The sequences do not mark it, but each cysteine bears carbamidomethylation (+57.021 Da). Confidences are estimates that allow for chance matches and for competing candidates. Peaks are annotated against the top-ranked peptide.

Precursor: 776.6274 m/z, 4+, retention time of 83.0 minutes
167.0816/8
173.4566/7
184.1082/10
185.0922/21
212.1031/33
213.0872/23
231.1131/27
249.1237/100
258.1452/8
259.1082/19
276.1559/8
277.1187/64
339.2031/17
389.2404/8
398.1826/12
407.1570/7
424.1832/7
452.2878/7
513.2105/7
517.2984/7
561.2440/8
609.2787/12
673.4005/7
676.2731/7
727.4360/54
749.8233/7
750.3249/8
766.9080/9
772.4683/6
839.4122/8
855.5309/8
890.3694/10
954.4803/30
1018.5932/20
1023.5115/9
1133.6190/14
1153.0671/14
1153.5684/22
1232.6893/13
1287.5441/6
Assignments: 276.1559 is y2 +EK | 389.2404 is y3 +I | 517.2984 is y4 +Q | 727.4360 is y6 +PI | 855.5309 is y7 +K | 1018.5932 is y8 +Y | 1133.6190 is y9 +D | 1232.6893 is y10 +V | 766.9080 is y12++ +HY | 954.4803 is y15++ +PYD | 1153.0671 is y18++ +PYH | 839.4122 is y20+++ +PN | 277.1187 is b2 +EF | 750.3249 is b18+++ | 258.1452 is y2-H2O | 259.1082 is b2-H2O | 249.1237 is a2 | 184.1082 is internal PN-CO | 185.0922 is internal PD-CO | 212.1031 is internal PN | 213.0872 is internal PD | 339.2031 is internal PIQ | 398.1826 is internal PYH | 424.1832 is internal PDPN | 452.2878 is internal PIQI | 513.2105 is internal HPYD | 561.2440 is internal YHPY | 609.2787 is internal PNPYH | 676.2731 is internal PYDHY | 1153.5684 is y18++ M+1
Putative peptide: EFVPDPNPYHPYDHYVDYKPIQIEK, 99%
Modifications: none | Mass error: +1.3 ppm | Share of listed intensity explained: 86% | Neutral mass: 3102.480 Da

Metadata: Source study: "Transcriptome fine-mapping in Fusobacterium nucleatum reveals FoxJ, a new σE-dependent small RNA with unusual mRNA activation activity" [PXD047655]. Taxonomy: Fusobacterium nucleatum subsp. nucleatum ATCC 23726. Recorded for this sample: strain: ATCC 23726; material: cells; genome: NZ_CP028109.1. Peptides were produced with trypsin as the protease. Data were collected with HCD fragmentation on Orbitrap Fusion.